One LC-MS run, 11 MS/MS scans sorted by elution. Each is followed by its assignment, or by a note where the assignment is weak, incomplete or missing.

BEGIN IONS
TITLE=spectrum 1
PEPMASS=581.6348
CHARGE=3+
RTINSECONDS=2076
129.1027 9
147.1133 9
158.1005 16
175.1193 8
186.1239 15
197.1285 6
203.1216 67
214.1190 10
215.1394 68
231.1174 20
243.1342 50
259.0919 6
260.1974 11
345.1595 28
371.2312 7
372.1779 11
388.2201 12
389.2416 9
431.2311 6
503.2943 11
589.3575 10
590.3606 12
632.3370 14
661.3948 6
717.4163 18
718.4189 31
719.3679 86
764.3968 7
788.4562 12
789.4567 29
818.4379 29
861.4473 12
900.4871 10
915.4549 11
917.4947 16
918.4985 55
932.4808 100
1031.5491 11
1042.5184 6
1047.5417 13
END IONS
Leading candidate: QIKDPANNPFQTPSGK at M+1 (prob. 80%)
Annotated peaks: 186.1239 -> y2-H2O, 861.4473 -> y8, 388.2201 -> y4, 129.1027 -> y1-H2O, 147.1133 -> y1, 764.3968 -> y7, 431.2311 -> y8^2

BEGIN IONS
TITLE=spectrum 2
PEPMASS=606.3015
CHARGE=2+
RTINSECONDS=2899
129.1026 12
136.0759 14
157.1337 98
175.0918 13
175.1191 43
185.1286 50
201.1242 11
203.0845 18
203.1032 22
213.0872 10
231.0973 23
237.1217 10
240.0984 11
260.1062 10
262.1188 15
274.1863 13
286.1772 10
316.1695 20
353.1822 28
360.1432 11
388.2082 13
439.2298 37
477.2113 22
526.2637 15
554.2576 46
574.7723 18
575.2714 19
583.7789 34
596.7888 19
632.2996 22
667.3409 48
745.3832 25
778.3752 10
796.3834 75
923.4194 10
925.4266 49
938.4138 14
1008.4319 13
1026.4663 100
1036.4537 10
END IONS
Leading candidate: ALTEELDYTR at M+1 (prob. 99%)
Backbone bonds with an ion: 7 of 9
Annotated peaks: 1026.4663 -> y8, 157.1337 -> a2, 796.3834 -> y6, 185.1286 -> b2, 925.4266 -> y7, 667.3409 -> y5, 554.2576 -> y4, 175.1191 -> y1, 439.2298 -> y3, 231.0973 -> internal TE, 203.1032 -> internal TE-CO, 136.0759 -> Imm-Y, 360.1432 -> internal TEE, 778.3752 -> y6-H2O, 213.0872 -> internal TE-H2O, 286.1772 -> b3

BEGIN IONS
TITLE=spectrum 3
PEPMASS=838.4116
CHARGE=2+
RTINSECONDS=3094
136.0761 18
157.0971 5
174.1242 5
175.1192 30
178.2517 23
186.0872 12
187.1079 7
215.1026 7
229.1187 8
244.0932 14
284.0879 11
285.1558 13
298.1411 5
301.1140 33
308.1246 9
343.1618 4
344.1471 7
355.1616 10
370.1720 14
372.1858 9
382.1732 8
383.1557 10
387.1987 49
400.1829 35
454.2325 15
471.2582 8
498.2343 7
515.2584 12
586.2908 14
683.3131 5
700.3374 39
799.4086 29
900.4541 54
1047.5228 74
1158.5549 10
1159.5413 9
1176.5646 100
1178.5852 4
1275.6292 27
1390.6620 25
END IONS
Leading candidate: VGQDVEFTVNAQPDR at M+1 (prob. 99%)
Backbone bonds with an ion: 12 of 14
Annotated peaks: 1176.5646 -> y10, 1047.5228 -> y9, 900.4541 -> y8, 387.1987 -> y3, 700.3374 -> y6, 400.1829 -> b4, 301.1140 -> internal GQD, 175.1192 -> y1, 799.4086 -> y7, 1275.6292 -> y11, 1390.6620 -> y12, 586.2908 -> y5, 370.1720 -> y3-NH3, 244.0932 -> internal QD, 285.1558 -> b3, 515.2584 -> y4, 186.0872 -> internal GQ, 383.1557 -> b4-NH3, 1158.5549 -> y10-H2O, 372.1858 -> a4, 1159.5413 -> y10-NH3, 382.1732 -> b4-H2O, 229.1187 -> internal VE, 344.1471 -> internal DVE, 498.2343 -> y4-NH3, 215.1026 -> internal DV, 187.1079 -> internal DV-CO, 157.0971 -> b2, 683.3131 -> y6-NH3, 343.1618 -> internal QDV

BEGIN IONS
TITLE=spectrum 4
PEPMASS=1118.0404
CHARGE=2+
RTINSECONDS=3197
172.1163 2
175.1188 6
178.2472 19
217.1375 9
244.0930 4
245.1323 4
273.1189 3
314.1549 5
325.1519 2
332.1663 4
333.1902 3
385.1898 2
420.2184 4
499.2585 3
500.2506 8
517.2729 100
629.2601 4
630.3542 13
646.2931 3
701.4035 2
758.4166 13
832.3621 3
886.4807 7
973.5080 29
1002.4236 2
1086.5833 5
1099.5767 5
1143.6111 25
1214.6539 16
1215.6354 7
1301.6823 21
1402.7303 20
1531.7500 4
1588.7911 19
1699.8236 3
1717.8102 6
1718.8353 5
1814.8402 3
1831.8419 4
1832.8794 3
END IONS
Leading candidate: MLSANEGETSAGISQGAIPSGTR at M+1 (prob. 99%)
Backbone bonds with an ion: 19 of 22
Annotated peaks: 517.2729 -> y5, 973.5080 -> y10, 1143.6111 -> y12, 1301.6823 -> y14, 1402.7303 -> y15, 1588.7911 -> y17, 1214.6539 -> y13, 758.4166 -> y8, 630.3542 -> y6, 217.1375 -> a2, 500.2506 -> y5-NH3, 886.4807 -> y9, 1717.8102 -> b18, 175.1188 -> y1, 314.1549 -> b3-H2O, 1086.5833 -> y11, 1831.8419 -> y19, 244.0930 -> internal NE, 1531.7500 -> y16, 629.2601 -> b6-NH3, 420.2184 -> y4, 245.1323 -> b2, 332.1663 -> b3, 333.1902 -> y3, 1814.8402 -> b19, 646.2931 -> b6, 499.2585 -> y5-H2O, 1699.8236 -> b18-H2O, 832.3621 -> b8, 273.1189 -> internal SAN, 385.1898 -> b4-H2O, 701.4035 -> y7, 1002.4236 -> b10-H2O

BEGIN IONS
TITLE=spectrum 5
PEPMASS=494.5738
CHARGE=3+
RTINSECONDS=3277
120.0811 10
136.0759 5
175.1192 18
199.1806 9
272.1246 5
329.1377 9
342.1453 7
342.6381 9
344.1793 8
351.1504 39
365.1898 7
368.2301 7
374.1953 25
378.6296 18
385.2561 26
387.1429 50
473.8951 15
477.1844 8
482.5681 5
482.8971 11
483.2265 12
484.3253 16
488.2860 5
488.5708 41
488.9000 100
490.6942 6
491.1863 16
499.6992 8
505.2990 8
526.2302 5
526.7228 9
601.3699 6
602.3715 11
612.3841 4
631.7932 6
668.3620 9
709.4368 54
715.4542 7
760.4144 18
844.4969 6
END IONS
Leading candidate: QNLYTDPQVPIR + a calcium ion in place of two protons (+37.947 Da) (site open) (prob. 40%)
Annotated peaks: 488.9000 -> precursor-NH3^3, 709.4368 -> y6, 488.5708 -> precursor-H2O^3, 385.2561 -> y3, 175.1192 -> y1, 484.3253 -> y4, 368.2301 -> y3-NH3, 136.0759 -> Imm-Y, 612.3841 -> y5

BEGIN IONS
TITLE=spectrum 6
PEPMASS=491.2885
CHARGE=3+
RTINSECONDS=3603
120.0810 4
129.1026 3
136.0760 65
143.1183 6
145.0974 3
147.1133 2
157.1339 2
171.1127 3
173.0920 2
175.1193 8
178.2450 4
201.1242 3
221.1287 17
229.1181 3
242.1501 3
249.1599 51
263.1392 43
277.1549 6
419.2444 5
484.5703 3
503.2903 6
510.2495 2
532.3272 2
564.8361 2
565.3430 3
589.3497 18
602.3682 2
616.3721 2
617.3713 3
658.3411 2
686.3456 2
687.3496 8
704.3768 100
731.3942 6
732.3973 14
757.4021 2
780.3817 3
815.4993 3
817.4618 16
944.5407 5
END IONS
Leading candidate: ATGLALEEINALKK at M+1 (prob. 70%)
Annotated peaks: 944.5407 -> y8, 145.0974 -> a2, 815.4993 -> y7, 129.1026 -> y1-H2O, 565.3430 -> y10^2 iso1, 173.0920 -> b2, 564.8361 -> y10^2, 147.1133 -> y1

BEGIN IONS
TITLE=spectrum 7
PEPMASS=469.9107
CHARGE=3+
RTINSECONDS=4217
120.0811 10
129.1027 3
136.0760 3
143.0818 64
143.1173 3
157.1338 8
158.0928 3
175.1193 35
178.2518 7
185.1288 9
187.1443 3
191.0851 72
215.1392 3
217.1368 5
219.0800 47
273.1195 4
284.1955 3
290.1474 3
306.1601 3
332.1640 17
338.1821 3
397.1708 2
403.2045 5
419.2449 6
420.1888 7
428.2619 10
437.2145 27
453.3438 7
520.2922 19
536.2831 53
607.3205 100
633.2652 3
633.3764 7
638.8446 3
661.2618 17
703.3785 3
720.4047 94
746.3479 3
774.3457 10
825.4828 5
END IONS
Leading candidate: MDREEILTLMR at M+1 (prob. 50%); else MDREELLTLMR at M+1 (prob. 50%)
Annotated peaks, taking the likeliest candidate: 219.0800 -> a2, 175.1193 -> y1, 520.2922 -> y4, 661.2618 -> b5, 774.3457 -> b6, 633.3764 -> y5, 419.2449 -> y3, 158.0928 -> y1-NH3, 306.1601 -> y2, 633.2652 -> a5, 746.3479 -> a6

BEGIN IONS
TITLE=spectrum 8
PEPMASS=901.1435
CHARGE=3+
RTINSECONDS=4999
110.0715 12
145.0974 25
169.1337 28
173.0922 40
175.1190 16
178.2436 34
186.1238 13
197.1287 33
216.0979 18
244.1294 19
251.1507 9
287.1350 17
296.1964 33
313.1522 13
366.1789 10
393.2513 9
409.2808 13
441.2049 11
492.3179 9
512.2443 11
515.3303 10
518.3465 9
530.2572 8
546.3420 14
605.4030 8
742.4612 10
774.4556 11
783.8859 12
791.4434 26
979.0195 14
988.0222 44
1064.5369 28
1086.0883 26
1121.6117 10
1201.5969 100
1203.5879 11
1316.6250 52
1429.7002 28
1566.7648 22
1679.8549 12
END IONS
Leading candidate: TAASQAPVPVVLHLDHGTDFEQVLR at M+1 (prob. 99%)
Backbone bonds with an ion: 14 of 24
Annotated peaks: 1201.5969 -> y10, 1316.6250 -> y11, 988.0222 -> y17^2, 173.0922 -> b2, 197.1287 -> internal PV, 296.1964 -> internal VPV, 1429.7002 -> y12, 1064.5369 -> y9, 169.1337 -> internal PV-CO, 791.4434 -> y6, 1086.0883 -> y19^2, 145.0974 -> a2, 1566.7648 -> y13, 244.1294 -> b3, 216.0979 -> internal SQ, 287.1350 -> internal ASQ, 175.1190 -> y1, 979.0195 -> y17-H2O^2, 546.3420 -> internal PVVLH, 313.1522 -> b4-H2O, 409.2808 -> internal PVVL, 783.8859 -> y13^2, 1679.8549 -> y14, 110.0715 -> Imm-H, 512.2443 -> b6-H2O, 441.2049 -> b5-H2O, 366.1789 -> internal HLD, 1121.6117 -> y20^2, 515.3303 -> y4, 251.1507 -> internal LH, 492.3179 -> internal PVPVV, 393.2513 -> internal PVPV, 605.4030 -> internal PVPVVL, 530.2572 -> b6

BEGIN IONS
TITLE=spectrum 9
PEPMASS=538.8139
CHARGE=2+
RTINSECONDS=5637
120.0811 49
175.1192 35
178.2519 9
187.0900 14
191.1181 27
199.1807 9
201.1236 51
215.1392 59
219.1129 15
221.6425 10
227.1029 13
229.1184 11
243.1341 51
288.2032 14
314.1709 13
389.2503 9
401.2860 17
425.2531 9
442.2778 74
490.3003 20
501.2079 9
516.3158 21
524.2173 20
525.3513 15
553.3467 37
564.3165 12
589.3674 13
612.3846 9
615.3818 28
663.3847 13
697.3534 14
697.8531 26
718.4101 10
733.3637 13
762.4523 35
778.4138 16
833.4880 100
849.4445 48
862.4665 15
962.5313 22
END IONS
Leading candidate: LEAFVDLLR at M+1 (prob. 99%)
Backbone bonds with an ion: 8 of 8
Annotated peaks: 833.4880 -> y7, 215.1392 -> a2, 201.1236 -> internal DL-CO, 243.1341 -> b2, 120.0811 -> Imm-F, 175.1192 -> y1, 762.4523 -> y6, 615.3818 -> y5, 191.1181 -> internal AF-CO, 962.5313 -> y8, 516.3158 -> y4, 401.2860 -> y3, 219.1129 -> internal AF, 288.2032 -> y2, 314.1709 -> b3, 229.1184 -> internal DL

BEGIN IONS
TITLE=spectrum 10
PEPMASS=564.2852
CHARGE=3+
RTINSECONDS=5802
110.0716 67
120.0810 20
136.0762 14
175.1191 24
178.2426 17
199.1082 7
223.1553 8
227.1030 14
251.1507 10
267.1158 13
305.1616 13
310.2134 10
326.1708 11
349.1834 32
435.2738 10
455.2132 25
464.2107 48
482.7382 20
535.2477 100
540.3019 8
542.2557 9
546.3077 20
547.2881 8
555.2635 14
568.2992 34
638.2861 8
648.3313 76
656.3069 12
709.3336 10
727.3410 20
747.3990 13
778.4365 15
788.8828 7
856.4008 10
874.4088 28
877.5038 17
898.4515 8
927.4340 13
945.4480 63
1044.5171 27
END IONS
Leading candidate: MYGDLVIDHFLNPR at M+1 (prob. 35%); else AFKPGREDEAWLDR at M+1 (prob. 5%)
Annotated peaks, taking the likeliest candidate: 110.0716 -> Imm-H, 175.1191 -> y1, 120.0810 -> Imm-F, 136.0762 -> Imm-Y, 267.1158 -> a2, 898.4515 -> y7, 547.2881 -> y9-NH3^2

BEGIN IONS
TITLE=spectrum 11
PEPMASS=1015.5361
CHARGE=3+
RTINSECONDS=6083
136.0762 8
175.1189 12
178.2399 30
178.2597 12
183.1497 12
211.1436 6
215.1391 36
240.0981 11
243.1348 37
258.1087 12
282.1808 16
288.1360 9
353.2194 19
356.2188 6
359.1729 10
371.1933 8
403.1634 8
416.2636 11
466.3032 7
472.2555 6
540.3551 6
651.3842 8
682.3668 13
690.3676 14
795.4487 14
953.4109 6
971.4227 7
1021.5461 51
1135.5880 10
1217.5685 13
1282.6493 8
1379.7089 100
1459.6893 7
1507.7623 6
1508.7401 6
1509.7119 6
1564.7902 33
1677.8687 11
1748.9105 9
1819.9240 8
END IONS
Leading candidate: EILEQEGLTPIAALGQPFNPELHEAVAR at M+2 (prob. 95%)
Backbone bonds with an ion: 14 of 27
Annotated peaks: 1379.7089 -> y12, 1021.5461 -> y9, 243.1348 -> b2, 215.1391 -> a2, 1564.7902 -> y14, 353.2194 -> internal PIAA, 282.1808 -> internal PIA, 795.4487 -> y7, 682.3668 -> y6, 258.1087 -> internal EQ, 183.1497 -> internal PI-CO, 175.1189 -> y1, 416.2636 -> y4, 1677.8687 -> y15, 240.0981 -> internal EQ-H2O, 1135.5880 -> y10, 359.1729 -> internal PFN, 1748.9105 -> y16, 1282.6493 -> y11, 371.1933 -> internal LEQ, 466.3032 -> internal PIAAL, 211.1436 -> internal PI, 1507.7623 -> y13, 356.2188 -> b3

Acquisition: In terms of species, the sample is from Moorella thermoacetica ATCC 39073. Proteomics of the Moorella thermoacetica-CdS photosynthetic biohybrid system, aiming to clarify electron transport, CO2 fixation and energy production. Proteins extracted with 1% SDS and 8 M urea, sonicated, trypsin digested, C18 spin column cleanup; EASY-nano-LC 1200 coupled to Orbitrap Fusion Lumos, DDA, label-free. Experimental condition: strain: ATCC 39073. The proteins underwent trypsin digestion. The instrument in this experiment was Orbitrap Fusion Lumos; ions were fragmented by HCD.